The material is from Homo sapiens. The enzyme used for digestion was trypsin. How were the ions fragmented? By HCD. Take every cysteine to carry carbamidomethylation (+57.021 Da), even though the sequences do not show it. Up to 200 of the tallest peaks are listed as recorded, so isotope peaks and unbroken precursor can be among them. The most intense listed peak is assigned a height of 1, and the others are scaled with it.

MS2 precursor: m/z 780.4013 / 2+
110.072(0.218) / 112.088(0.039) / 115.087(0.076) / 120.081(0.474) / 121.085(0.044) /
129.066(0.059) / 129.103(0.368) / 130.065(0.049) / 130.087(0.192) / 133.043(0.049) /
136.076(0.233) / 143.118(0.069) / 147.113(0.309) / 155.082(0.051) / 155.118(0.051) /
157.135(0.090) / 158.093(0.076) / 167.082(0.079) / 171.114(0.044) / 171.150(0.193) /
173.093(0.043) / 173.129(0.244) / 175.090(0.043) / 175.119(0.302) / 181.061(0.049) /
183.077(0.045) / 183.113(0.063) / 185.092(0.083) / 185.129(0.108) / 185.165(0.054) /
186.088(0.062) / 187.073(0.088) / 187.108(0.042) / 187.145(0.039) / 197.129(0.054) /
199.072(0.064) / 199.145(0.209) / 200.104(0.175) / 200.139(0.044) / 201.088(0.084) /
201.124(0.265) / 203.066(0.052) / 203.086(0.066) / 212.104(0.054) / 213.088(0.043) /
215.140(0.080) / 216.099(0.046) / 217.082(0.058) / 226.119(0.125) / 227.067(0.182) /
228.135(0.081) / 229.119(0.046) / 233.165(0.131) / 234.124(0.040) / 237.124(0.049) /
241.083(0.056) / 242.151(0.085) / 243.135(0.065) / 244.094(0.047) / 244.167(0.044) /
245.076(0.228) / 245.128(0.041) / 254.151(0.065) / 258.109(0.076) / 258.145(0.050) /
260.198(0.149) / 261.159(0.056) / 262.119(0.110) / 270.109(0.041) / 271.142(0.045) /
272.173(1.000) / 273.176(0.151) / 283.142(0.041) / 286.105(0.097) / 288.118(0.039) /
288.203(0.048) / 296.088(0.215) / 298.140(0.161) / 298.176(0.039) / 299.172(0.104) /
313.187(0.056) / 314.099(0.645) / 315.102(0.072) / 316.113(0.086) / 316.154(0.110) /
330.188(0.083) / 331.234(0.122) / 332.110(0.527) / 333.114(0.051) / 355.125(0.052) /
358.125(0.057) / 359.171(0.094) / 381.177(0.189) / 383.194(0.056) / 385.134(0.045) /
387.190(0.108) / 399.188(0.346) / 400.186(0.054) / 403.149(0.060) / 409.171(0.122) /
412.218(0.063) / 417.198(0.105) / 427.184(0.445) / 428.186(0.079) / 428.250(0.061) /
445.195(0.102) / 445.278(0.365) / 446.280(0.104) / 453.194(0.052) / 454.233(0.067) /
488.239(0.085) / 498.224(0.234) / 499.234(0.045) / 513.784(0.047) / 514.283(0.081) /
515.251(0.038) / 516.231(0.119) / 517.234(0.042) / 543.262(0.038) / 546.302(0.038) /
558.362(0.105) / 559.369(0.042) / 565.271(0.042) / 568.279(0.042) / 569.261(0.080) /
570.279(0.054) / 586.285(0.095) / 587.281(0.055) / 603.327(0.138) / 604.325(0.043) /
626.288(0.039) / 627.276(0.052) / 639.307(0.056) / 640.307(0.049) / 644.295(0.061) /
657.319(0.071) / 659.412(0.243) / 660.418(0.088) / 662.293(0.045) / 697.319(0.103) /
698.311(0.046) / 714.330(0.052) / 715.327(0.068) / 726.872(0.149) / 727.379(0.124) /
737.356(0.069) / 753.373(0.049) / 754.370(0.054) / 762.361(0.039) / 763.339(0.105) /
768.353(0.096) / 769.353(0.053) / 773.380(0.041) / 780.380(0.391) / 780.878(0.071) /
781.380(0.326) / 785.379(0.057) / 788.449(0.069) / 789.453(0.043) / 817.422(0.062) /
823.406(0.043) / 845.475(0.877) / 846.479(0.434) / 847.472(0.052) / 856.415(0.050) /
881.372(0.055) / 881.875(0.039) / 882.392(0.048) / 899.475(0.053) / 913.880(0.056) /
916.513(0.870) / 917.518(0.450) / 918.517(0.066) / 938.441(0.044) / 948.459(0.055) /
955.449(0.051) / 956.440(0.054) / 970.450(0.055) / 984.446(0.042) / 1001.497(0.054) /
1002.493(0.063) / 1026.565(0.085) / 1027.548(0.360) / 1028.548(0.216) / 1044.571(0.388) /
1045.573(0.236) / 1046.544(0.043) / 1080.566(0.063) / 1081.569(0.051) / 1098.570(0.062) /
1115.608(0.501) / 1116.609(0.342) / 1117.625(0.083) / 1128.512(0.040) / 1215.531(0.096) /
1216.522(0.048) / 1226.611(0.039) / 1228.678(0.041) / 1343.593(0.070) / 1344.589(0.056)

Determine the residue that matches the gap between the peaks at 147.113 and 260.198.
Observed difference: 113.085. Matching residue: leucine or isoleucine (L/I). Residue mass: 113.084.

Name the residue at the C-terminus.
It is lysine (K).

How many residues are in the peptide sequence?
Its length is 15 residues.

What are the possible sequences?
EDSLAQAGETINALK
Posterior probability: 99%
Also possible: none

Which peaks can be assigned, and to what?
845.48 → y_8
916.51 → y_9
314.10 → b_3-H2O
332.11 → b_3
1115.61 → y_11
917.52 → y_9 M+1
427.18 → b_4-H2O
846.48 → y_8 M+1
1044.57 → y_10
129.10 → y_1-H2O
445.28 → y_4
1027.55 → y_10-NH3
1116.61 → y_11 M+1
147.11 → y_1
201.12 → internal SL
173.13 → internal SL-CO
659.41 → y_6
1045.57 → y_10 M+1
498.22 → b_5-H2O
245.08 → b_2
1028.55 → y_10-NH3 M+1
130.09 → y_1-NH3
227.07 → b_2-H2O
200.10 → internal AQ
298.14 → internal DSL-H2O
260.20 → y_2
331.23 → y_3
516.23 → b_5
316.15 → internal DSL
185.13 → internal LA
387.19 → internal DSLA
558.36 → y_5
417.20 → a_4
446.28 → y_4 M+1
299.17 → internal INA
697.32 → b_7-H2O
445.20 → b_4
157.14 → internal LA-CO
187.07 → internal GE
660.42 → y_6 M+1
488.24 → a_5
1026.57 → y_10-H2O
228.14 → internal IN
215.14 → internal TI
428.19 → b_4-H2O M+1
258.11 → internal AGE
158.09 → internal NA-CO
315.10 → b_3-H2O M+1
788.45 → y_7
715.33 → b_7
918.52 → y_9 M+2
183.11 → internal SL-H2O
186.09 → internal NA
644.30 → b_6
428.25 → y_4-NH3
129.07 → internal AG
217.08 → a_2
313.19 → internal LAQ
197.13 → internal TI-H2O
203.07 → internal DS
333.11 → b_3 M+1
513.78 → y_10-H2O++
271.14 → internal AQA
200.14 → internal IN-CO
789.45 → y_7 M+1
559.37 → y_5 M+1
517.23 → b_5 M+1
270.11 → internal GET-H2O
187.15 → internal TI-CO
288.12 → internal GET